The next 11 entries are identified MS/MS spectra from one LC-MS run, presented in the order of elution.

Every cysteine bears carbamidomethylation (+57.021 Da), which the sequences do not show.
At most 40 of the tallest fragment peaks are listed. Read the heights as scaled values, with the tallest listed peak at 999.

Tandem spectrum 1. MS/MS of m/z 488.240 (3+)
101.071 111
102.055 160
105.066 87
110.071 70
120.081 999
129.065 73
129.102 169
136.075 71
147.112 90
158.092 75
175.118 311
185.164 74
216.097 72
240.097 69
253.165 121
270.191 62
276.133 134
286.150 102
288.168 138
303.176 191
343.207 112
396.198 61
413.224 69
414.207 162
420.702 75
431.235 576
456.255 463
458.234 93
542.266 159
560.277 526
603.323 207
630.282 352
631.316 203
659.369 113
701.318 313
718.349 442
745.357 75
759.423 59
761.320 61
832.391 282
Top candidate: LRADFDNAEQQR, probability 0.99
Calculated monoisotopic mass: 1461.6961 Da
Labelled peaks:
mz,ion
101.071,immonium Q
102.055,immonium E
120.081,immonium F
158.092,y1-NH3
175.118,y1
253.165,b2-NH3
270.191,b2
286.150,y2-NH3
303.176,y2
413.224,y3-H2O
414.207,y3-NH3
431.235,y3
456.255,b4
542.266,y4-H2O
560.277,y4
603.323,b5
631.316,y5
701.318,b6-NH3
718.349,b6
745.357,y6
832.391,b7

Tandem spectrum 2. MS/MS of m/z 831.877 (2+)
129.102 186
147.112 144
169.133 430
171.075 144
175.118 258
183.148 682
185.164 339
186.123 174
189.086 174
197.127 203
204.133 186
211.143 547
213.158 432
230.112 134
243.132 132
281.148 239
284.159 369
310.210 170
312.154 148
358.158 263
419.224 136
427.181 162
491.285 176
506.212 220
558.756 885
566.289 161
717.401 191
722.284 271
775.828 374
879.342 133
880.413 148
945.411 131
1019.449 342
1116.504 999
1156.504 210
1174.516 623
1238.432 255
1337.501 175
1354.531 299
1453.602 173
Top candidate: IVLVDDEGGSGDESDR, probability 0.90 or STLEDPPSISEGCGGR picked at isotope +1, probability 0.05
More than one peptide fits the precursor and some of the fragments.
Calculated monoisotopic mass: 1661.7380 Da
Labelled peaks under the best match:
mz,ion
175.118,y1
185.164,a2
213.158,b2
506.212,y4
879.342,y9
1238.432,y12
1337.501,y13

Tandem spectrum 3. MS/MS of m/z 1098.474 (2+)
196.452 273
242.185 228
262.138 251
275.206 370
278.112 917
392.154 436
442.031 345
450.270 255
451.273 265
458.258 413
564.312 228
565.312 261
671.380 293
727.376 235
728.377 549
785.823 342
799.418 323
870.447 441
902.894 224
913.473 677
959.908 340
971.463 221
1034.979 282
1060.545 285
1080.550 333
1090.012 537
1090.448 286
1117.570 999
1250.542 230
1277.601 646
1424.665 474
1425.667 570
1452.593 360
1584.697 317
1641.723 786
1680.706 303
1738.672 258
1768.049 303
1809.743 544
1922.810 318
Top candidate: YNNYGCFCGFGGQGRPVDK, probability 0.99
Calculated monoisotopic mass: 2194.9313 Da
Labelled peaks:
mz,ion
262.138,y2
278.112,b2
392.154,b3
458.258,y4
671.380,y6
902.894,y16++
913.473,y9
959.908,y17++
1060.545,y10
1117.570,y11
1277.601,y12
1424.665,y13
1425.667,y13 M+1
1584.697,y14
1641.723,y15
1738.672,b15
Probable second peptide in the scan: GAFCDDDRITVSDVEEIKK/2 at m/z 1099.03, with y2 275.206, b11 1250.542, b13 1452.593, b15 1680.706, b16 1809.743

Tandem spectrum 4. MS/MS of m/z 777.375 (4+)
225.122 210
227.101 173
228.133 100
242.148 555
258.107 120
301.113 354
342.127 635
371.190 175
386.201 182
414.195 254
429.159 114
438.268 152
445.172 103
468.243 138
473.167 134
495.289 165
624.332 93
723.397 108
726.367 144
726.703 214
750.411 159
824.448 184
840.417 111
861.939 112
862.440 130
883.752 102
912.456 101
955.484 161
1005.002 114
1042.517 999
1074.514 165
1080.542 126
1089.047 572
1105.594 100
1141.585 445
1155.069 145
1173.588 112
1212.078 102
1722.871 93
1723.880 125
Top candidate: IQESPEDMPAGQTPHTTIVYAHNDLVDK, probability 0.90
Calculated monoisotopic mass: 3105.4713 Da
Labelled peaks:
mz,ion
225.122,b2-NH3
242.148,b2
342.127,int. PED
371.190,b3
429.159,int. SPED
473.167,int. PEDM
726.367,y20+++
726.703,y20+++ M+1
840.417,y7
861.939,y15++
862.440,y15++ M+1
883.752,y24+++
912.456,y16++
1005.002,y18++
1074.514,y9
1080.542,y20-NH3++
1089.047,y20++
1173.588,y10
1212.078,y22++
1722.871,y15
1723.880,y15 M+1

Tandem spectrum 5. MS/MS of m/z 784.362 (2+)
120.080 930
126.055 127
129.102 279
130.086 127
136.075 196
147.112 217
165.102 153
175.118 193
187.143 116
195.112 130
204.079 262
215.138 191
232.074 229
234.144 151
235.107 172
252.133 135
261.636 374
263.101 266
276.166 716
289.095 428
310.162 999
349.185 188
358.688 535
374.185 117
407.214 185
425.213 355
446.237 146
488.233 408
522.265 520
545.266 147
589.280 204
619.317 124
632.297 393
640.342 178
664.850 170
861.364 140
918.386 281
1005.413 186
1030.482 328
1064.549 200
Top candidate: FDFQGTCTYTLSK, probability 0.90
Calculated monoisotopic mass: 1566.7024 Da
Labelled peaks:
mz,ion
120.080,immonium F
129.102,y1-H2O
130.086,y1-NH3
136.075,immonium Y
147.112,y1
234.144,y2
235.107,a2
263.101,b2
1030.482,y9

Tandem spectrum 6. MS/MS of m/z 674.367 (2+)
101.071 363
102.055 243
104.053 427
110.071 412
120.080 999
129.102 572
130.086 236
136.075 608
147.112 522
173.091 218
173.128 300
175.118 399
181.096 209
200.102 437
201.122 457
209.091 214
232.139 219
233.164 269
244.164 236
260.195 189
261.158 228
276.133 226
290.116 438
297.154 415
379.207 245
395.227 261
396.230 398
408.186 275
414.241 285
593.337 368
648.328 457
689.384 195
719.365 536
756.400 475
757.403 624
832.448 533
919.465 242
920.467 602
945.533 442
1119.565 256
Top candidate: TGMILLAGEVTSR, probability 0.99
Calculated monoisotopic mass: 1346.7228 Da
Labelled peaks:
mz,ion
102.055,immonium E
104.053,immonium M
175.118,y1
290.116,b3
648.328,y6
719.365,y7
832.448,y8
945.533,y9
Probable second peptide in the scan: EPAQYYTLFGR/2 at m/z 672.83, with y2 232.139, y3 379.207, y5 593.337, y6 756.400, y7 919.465

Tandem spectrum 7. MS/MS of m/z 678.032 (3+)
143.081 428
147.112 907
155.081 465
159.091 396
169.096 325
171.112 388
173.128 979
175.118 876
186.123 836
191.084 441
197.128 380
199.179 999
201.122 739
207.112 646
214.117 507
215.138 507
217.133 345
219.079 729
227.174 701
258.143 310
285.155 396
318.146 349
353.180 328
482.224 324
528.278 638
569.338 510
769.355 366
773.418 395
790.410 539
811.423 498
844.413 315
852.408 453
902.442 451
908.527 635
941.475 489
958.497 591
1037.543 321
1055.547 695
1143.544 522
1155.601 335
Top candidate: GPSLVVHTSVPFGVEHLEK, probability 0.90
Calculated monoisotopic mass: 2031.0789 Da
Labelled peaks:
mz,ion
147.112,y1
155.081,b2
214.117,a3
258.143,y2-H2O
528.278,y9++
811.423,y7
941.475,y8-NH3
958.497,y8
1037.543,y9-H2O
1055.547,y9

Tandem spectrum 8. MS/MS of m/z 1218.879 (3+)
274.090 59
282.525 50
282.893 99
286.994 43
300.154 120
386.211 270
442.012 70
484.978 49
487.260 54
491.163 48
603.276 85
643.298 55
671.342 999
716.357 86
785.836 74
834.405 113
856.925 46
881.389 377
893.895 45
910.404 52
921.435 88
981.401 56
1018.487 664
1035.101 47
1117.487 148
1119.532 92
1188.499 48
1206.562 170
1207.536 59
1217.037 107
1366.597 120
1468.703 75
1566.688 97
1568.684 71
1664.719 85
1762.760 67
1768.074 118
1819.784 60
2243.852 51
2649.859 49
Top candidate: DALFSSLSNNSSPTPSSGSGPPSNCSTPSYPSTPNR, probability 0.90
Calculated monoisotopic mass: 3653.6176 Da
Labelled peaks:
mz,ion
300.154,b3
386.211,y3
487.260,y4
603.276,b6-H2O
671.342,y6
716.357,b7-H2O
834.405,y7
881.389,y16++
921.435,y8
1018.487,y9
1117.487,y22++
1119.532,y10
1206.562,y11
1207.536,y24-H2O++
1366.597,y12
1664.719,y15
1819.784,b19-NH3

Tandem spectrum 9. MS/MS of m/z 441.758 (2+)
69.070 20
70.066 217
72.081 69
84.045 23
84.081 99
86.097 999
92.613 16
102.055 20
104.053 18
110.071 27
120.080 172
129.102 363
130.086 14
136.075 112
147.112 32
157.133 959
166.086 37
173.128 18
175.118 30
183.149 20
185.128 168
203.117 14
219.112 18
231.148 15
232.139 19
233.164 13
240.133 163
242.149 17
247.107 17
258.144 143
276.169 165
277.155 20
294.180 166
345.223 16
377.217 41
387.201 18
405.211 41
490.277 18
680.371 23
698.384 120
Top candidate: AIGSLFKF, probability 0.98
Calculated monoisotopic mass: 881.5011 Da
Labelled peaks:
mz,ion
84.081,immonium K-NH3
86.097,immonium L/I
120.080,immonium F
157.133,a2
166.086,y1
185.128,b2
240.133,int. IGS-H2O
242.149,b3
258.144,int. IGS
276.169,y2-H2O
277.155,y2-NH3
294.180,y2
405.211,int. GSLF
680.371,y6-H2O
698.384,y6

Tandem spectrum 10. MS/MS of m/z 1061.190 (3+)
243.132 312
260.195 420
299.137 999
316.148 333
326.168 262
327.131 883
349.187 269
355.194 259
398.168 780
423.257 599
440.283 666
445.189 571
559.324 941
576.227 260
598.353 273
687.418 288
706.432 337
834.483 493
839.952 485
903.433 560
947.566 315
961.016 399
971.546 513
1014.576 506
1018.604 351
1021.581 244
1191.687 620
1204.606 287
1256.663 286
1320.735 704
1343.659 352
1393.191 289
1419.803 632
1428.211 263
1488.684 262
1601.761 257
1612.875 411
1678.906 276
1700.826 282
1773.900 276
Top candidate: YYAVNYPLRDGIDDESYEAIFKPIMAK, probability 0.90
Calculated monoisotopic mass: 3180.5478 Da
Labelled peaks:
mz,ion
299.137,a2
327.131,b2
349.187,y3
398.168,b3
559.324,y5
687.418,y6
834.483,y7
947.566,y8
1018.604,y9
1204.606,y21++
1428.211,y25++

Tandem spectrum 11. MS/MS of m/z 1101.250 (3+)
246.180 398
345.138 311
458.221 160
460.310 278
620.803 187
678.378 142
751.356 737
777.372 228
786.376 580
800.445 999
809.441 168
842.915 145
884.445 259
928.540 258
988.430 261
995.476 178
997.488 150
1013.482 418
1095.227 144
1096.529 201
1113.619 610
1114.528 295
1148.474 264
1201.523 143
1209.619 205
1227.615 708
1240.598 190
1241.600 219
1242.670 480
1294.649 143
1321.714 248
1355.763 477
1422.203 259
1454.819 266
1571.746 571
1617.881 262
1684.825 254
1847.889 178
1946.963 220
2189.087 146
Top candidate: EQLEREVETIQTDIYVLEGQKPQDTIVK, probability 0.90
Calculated monoisotopic mass: 3300.7089 Da
Labelled peaks:
mz,ion
246.180,y2
345.138,int. QTD
458.221,int. IQTD
460.310,y4
678.378,y12++
777.372,b13-H2O++
786.376,b13++
800.445,y7
809.441,y14++
842.915,b14++
884.445,b7
928.540,y8
995.476,b8-H2O
1013.482,b8
1095.227,parent-H2O+++
1096.529,b9-H2O
1113.619,y10
1114.528,b9
1227.615,b10
1242.670,y11
1454.819,y13
1571.746,b13
1617.881,y14
1684.825,b14
1847.889,b15
1946.963,b16
2189.087,b18

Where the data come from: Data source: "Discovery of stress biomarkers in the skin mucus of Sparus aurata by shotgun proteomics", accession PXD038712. In terms of species, the sample is from Sparus aurata. Sample conditions: material: skin mucus; treatment: hypoxia. Digestion: trypsin. The spectra were recorded on Q Exactive.